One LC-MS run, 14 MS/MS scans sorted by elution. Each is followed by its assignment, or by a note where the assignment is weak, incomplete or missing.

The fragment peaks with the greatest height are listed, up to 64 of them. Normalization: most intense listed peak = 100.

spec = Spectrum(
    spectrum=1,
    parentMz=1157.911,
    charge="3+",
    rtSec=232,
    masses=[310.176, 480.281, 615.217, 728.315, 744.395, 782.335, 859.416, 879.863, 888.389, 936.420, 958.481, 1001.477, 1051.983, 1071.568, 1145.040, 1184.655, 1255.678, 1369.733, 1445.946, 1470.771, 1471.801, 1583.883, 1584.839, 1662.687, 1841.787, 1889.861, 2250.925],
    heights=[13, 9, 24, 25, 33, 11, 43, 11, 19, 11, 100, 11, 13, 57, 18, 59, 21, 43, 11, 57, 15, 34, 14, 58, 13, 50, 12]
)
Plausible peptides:
* EGM(ox)SQSNNPSKEELDLIITNALIVDYTGIYK: strong
Annotation: 310.18: y2, 480.28: y4, 744.40: y6, 859.42: y7, 888.39: b16(2+), 936.42: b17-17(2+), 958.48: y8, 1001.48: b18(2+), 1051.98: b19(2+), 1071.57: y9, 1184.66: y10, 1255.68: y11, 1369.73: y12, 1470.77: y13, 1583.88: y14, 1662.69: b15

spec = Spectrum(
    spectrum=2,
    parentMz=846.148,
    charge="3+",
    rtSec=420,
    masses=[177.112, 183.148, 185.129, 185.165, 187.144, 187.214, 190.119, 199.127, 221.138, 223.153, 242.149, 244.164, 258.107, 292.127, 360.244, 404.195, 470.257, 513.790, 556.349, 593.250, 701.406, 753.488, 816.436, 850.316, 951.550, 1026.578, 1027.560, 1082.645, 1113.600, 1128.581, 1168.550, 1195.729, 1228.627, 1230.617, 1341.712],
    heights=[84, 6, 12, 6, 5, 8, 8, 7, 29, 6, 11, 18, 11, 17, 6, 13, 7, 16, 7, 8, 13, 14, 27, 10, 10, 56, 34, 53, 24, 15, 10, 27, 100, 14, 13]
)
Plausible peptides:
* IKGELVLDTLIIDSPLDIALC(cam)PK: weak
* LKGELVLDTLIIDSPLDIALC(cam)PK: very weak
Annotation, taking the likeliest candidate: 185.13: internal-IA, 244.16: y2, 404.20: y3, 513.79: y9(2+), 701.41: y6, 753.49: b7, 816.44: y7, 951.55: b9-18, 1026.58: y9, 1082.65: b10, 1113.60: y10, 1195.73: b11, 1228.63: y11, 1341.71: y12

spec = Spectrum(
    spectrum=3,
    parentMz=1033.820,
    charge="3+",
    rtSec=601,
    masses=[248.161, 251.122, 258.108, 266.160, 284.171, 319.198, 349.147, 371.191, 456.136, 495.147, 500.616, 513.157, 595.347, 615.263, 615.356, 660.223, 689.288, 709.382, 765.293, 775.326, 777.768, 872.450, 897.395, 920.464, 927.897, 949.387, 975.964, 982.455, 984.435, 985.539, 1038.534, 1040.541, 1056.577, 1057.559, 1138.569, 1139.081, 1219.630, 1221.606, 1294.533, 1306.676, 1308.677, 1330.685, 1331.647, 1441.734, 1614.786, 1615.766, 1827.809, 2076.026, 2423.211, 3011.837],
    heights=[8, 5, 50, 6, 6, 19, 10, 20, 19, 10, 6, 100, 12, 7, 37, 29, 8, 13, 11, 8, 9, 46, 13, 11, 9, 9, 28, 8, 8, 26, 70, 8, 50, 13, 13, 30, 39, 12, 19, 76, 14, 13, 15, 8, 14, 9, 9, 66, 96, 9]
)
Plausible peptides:
* FMEQFHESEQTATNISYAIYNYLATK: strong
Annotation: 248.16: y2, 251.12: a2, 319.20: y3, 595.35: y5, 709.38: y6, 775.33: b13-17(2+), 872.45: y7, 897.40: b15(2+), 949.39: b7, 985.54: y8, 1056.58: y9, 1219.63: y10, 1306.68: y11

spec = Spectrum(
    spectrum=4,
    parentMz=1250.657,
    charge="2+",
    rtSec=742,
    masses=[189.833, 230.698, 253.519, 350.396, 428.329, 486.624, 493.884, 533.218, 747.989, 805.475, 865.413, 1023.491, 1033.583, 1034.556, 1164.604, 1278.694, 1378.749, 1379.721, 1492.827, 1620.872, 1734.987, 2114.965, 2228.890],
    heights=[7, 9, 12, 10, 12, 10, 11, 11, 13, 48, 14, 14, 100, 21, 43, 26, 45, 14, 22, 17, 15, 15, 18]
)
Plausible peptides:
* TLTSSFESGVITLMPMPSFTLIK: weak
Annotation: 805.48: y7, 1033.58: y9, 1164.60: y10, 1378.75: y12, 1734.99: y16

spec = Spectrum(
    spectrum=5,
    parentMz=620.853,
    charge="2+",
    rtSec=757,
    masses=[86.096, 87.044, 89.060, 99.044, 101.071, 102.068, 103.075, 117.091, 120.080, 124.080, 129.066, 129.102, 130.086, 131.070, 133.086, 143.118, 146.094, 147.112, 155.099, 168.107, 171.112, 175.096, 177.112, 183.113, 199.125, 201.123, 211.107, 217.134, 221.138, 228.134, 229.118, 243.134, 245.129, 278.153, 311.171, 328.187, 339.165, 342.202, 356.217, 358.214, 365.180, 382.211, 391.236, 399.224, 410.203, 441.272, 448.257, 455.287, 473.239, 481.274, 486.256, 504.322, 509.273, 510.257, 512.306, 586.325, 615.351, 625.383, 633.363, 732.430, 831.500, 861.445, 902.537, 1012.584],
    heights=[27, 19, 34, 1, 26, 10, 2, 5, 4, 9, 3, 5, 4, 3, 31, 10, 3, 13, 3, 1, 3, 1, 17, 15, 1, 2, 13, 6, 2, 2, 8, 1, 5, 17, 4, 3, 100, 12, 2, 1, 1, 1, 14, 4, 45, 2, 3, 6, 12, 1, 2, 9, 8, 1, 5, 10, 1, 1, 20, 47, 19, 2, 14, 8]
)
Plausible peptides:
* (pyro)-QVQAVVEILMK: very strong
Annotation: 86.10: L/I immonium, 101.07: Q immonium, 129.10: y1-18, 130.09: y1-17, 143.12: internal-AV-28, 147.11: y1, 171.11: internal-AV, 183.11: a2, 201.12: internal-VE-28, 211.11: b2, 217.13: internal-LM-28, 228.13: internal-VQ, 229.12: internal-VE, 243.13: internal-EI, 245.13: internal-LM, 278.15: y2, 311.17: a3, 328.19: internal-VVE, 339.17: b3, 342.20: internal-VEI, 356.22: internal-EIL, 358.21: internal-ILM, 382.21: a4, 391.24: y3, 399.22: internal-AVVE, 410.20: b4, 441.27: internal-VVEI, 455.29: internal-VEIL, 481.27: a5, 504.32: y4, 509.27: b5, 615.35: y5-18, 633.36: y5, 732.43: y6, 831.50: y7, 902.54: y8, 1012.58: y9-18

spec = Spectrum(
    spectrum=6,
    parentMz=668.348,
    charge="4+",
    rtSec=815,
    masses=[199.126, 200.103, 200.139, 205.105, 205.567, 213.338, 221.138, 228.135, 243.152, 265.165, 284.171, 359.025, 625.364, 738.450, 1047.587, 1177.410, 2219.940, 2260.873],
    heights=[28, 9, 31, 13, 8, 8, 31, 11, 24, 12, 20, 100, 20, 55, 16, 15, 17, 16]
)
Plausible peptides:
* AQDNTAHDFIFFVAQNLIIIDHK: weak
Annotation: 200.10: b2, 284.17: y2, 625.36: y5, 738.45: y6

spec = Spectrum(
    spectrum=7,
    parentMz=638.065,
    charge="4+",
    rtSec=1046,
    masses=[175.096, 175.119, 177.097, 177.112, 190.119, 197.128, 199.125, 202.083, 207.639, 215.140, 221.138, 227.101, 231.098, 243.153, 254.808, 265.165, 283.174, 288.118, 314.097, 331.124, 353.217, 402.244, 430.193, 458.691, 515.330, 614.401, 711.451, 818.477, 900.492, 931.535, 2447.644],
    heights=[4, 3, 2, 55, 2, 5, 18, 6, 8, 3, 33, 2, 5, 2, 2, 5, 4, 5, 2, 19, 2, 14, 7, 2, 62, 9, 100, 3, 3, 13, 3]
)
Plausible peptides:
* SNEVWEC(cam)LQEITEGYPVLLNR: strong
Annotation: 175.12: y1, 197.13: internal-PV, 202.08: b2, 215.14: internal-IT, 231.10: internal-TE, 288.12: internal-TEG, 314.10: b3-17, 331.12: b3, 402.24: y3, 430.19: b4, 515.33: y4, 614.40: y5, 711.45: y6, 931.54: y8

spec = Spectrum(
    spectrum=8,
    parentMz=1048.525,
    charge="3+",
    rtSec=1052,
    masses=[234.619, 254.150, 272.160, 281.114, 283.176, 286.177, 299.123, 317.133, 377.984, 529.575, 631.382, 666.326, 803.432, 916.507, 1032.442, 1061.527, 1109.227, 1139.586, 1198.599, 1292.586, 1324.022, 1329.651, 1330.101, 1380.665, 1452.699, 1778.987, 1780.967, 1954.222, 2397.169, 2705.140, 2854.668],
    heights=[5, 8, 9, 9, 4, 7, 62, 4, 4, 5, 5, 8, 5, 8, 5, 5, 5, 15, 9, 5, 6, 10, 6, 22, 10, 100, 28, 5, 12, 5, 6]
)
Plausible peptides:
* VATLTDFGAFLNLGGVDGLLHNHDAFWDK: weak
Annotation: 254.15: b3-18, 272.16: b3, 666.33: y5, 1032.44: y8, 1198.60: y22(2+), 1329.65: y24(2+), 1452.70: y12

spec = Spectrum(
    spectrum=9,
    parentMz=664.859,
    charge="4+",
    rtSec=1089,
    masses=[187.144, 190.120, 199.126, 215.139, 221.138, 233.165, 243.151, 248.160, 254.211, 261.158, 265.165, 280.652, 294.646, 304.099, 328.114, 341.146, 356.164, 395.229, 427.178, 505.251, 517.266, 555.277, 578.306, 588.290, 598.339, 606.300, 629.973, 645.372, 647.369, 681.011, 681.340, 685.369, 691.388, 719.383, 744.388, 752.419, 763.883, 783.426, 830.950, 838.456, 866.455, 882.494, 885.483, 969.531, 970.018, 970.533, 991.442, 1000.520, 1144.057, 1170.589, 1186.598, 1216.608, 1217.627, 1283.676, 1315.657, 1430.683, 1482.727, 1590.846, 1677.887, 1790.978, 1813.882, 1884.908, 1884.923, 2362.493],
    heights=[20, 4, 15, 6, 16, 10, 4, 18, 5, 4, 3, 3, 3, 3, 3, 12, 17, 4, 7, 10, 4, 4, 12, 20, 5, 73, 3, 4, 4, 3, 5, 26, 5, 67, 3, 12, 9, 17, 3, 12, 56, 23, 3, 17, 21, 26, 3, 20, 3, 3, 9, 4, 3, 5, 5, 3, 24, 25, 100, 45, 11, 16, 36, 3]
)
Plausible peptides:
* RFSNTLFLSSVDRYFTTLLFTK: very strong
Annotation: 187.14: internal-TL-28, 215.14: internal-TL, 233.17: internal-LF-28, 248.16: y2, 261.16: internal-LF, 294.65: b5-18(2+), 395.23: y3, 505.25: b4, 578.31: a5, 588.29: b5-18, 606.30: b5, 645.37: y10(2+), 691.39: a6, 719.38: b6, 752.42: y12(2+), 838.46: a7, 866.46: b7, 969.53: y16(2+), 970.02: y16(2+) 13C, 970.53: y16(2+) 13C2, 1590.85: y13, 1677.89: y14, 1790.98: y15

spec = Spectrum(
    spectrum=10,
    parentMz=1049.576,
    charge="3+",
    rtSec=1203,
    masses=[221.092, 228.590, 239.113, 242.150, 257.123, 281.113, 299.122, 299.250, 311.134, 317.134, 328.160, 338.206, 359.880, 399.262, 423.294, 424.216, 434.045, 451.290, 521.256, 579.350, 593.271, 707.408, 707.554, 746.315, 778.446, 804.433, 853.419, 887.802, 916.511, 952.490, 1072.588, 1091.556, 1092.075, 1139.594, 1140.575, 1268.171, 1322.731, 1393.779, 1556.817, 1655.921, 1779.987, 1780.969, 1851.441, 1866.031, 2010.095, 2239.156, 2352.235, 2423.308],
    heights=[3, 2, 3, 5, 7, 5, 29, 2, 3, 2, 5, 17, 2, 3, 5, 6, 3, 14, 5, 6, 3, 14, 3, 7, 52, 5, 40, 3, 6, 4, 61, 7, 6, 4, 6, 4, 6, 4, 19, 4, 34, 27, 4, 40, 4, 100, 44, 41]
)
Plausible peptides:
* QILIQQALGSNDPIVYAHLPIILDETSGK: moderate
* QILIQEALGSNNPIVYAHLPIILDETSGK: very weak
Annotation, taking the likeliest candidate: 242.15: b2, 257.12: internal-QQ, 328.16: internal-QQA, 338.21: b3-17, 451.29: b4-17, 521.26: y5, 579.35: b5-17, 707.41: b6-17, 778.45: b7-17, 1072.59: y10, 1091.56: y20(2+), 1092.08: y20(2+) 13C, 1322.73: y12, 1393.78: y13, 1556.82: y14, 1655.92: y15, 1866.03: y17, 2239.16: y21, 2352.24: y22, 2423.31: y23

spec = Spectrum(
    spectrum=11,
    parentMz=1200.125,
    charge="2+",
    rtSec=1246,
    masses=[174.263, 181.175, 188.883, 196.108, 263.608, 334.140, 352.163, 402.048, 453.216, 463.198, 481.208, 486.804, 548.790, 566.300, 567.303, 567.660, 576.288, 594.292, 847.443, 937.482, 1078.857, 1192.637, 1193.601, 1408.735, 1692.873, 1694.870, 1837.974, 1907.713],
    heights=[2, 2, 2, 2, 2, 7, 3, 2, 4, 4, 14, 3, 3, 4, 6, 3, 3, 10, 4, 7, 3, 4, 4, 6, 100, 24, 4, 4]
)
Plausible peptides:
* EGFFILPANAFALAHTIEYFK: strong
Annotation: 334.14: b3, 352.16: internal-GFF, 453.22: a4, 463.20: b4-18, 481.21: b4, 566.30: a5, 594.29: b5, 937.48: y7, 1192.64: y10, 1692.87: y15

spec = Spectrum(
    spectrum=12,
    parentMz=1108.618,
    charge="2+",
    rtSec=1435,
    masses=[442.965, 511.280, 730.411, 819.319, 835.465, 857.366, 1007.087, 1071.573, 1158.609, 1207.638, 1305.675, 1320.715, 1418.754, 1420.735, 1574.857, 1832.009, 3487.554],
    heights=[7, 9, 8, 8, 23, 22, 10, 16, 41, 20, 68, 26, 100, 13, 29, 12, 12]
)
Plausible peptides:
* ASLIGSIGVIFSGANVENLLNK: strong
Annotation: 511.28: b6-18, 730.41: y6, 835.47: y16-18(2+), 1071.57: y10, 1158.61: y11, 1305.68: y12, 1418.75: y13, 1574.86: y15, 1832.01: y18

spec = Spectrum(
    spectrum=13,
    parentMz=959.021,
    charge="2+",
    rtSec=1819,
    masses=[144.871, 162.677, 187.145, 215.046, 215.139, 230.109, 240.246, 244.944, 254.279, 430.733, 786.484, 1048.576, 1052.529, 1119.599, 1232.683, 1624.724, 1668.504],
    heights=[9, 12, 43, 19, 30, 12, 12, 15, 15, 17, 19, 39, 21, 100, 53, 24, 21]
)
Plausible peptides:
* TIADNGLLAFDALVENLK: strong
Annotation: 187.15: a2, 215.14: b2, 786.48: y7, 1048.58: y9, 1119.60: y10, 1232.68: y11

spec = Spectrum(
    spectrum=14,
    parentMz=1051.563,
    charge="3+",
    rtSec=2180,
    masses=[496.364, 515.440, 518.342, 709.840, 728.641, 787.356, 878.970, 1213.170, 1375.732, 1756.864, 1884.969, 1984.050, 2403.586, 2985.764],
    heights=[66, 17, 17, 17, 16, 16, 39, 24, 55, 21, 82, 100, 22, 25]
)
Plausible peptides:
* MNQEILDVLIVGAGPGGIATAVEC(cam)EIAGVKK: weak
Annotation: 878.97: y18(2+), 1375.73: y13, 1756.86: y18, 1884.97: y20, 1984.05: y21

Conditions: The sample: organism: Helicobacter pylori. The peptides come from proteins digested with trypsin.